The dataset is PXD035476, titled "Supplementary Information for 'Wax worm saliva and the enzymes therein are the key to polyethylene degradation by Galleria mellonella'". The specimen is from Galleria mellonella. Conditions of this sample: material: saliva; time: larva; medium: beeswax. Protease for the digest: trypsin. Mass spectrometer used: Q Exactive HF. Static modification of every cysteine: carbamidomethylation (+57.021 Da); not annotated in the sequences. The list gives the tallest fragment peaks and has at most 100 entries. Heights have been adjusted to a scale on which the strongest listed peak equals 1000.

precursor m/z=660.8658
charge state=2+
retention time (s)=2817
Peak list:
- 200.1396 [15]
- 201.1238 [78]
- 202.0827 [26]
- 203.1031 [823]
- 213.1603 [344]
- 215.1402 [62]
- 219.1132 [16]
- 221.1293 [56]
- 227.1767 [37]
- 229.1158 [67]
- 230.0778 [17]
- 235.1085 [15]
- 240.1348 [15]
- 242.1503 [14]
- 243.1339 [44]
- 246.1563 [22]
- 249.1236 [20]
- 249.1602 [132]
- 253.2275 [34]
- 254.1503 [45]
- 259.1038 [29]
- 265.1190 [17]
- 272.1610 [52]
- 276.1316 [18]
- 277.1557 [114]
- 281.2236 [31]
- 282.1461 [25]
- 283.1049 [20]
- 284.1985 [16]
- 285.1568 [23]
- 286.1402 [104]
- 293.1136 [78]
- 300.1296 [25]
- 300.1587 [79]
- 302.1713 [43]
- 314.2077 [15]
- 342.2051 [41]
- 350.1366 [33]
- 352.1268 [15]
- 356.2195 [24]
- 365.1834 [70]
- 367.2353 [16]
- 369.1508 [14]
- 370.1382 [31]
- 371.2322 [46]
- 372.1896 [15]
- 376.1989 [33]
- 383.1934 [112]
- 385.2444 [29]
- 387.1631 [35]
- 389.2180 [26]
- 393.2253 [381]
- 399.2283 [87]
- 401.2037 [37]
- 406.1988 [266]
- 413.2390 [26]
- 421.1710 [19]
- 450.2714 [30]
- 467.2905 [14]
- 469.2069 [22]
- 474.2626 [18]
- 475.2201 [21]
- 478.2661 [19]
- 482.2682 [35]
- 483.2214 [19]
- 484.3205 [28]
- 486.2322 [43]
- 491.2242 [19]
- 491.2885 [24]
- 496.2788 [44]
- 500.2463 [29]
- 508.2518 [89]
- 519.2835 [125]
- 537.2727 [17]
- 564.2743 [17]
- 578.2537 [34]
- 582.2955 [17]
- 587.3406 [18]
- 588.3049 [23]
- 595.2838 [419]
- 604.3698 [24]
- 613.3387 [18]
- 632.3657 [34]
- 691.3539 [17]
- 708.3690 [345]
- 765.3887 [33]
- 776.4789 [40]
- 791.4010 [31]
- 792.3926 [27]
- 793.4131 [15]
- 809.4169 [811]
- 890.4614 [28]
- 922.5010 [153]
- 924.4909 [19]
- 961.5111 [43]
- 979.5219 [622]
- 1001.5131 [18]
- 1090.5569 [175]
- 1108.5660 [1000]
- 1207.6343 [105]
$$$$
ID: IVEGLTISDFAR [99%]
Formula: C59H97N15O19; Theoretical neutral mass: 1319.7085 Da; Precursor error: +6.5 ppm; Explained intensity: 63%; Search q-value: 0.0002; From protein: Malate dehydrogenase (LOC113512300, A0A6J3CED7); Location: 322-333; Neutral mass: 1319.717 Da; Residues whose order the peaks leave open: A11-R12
Assignments:
* 201.1238 = int IS
* 213.1603 = b2
* 215.1402 = int LT
* 219.1132 = int FA
* 246.1563 = y2
* 254.1503 = int GLT-H2O
* 272.1610 = int GLT
* 282.1461 = int EGL-H2O
* 286.1402 = int VEG
* 300.1587 = int EGL
* 302.1713 = int TIS
* 314.2077 = a3
* 342.2051 = b3
* 350.1366 = int SDF
* 371.2322 = a4
* 376.1989 = y3-NH3
* 385.2444 = int GLTI
* 393.2253 = y3
* 399.2283 = b4
* 401.2037 = int EGLT
* 421.1710 = int SDFA
* 491.2242 = y4-NH3
* 508.2518 = y4
* 578.2537 = y5-NH3
* 595.2838 = y5
* 708.3690 = y6
* 791.4010 = y7-H2O
* 792.3926 = y7-NH3
* 809.4169 = y7
* 922.5010 = y8
* 961.5111 = y9-H2O
* 979.5219 = y9
* 1090.5569 = y10-H2O
* 1108.5660 = y10
* 1207.6343 = y11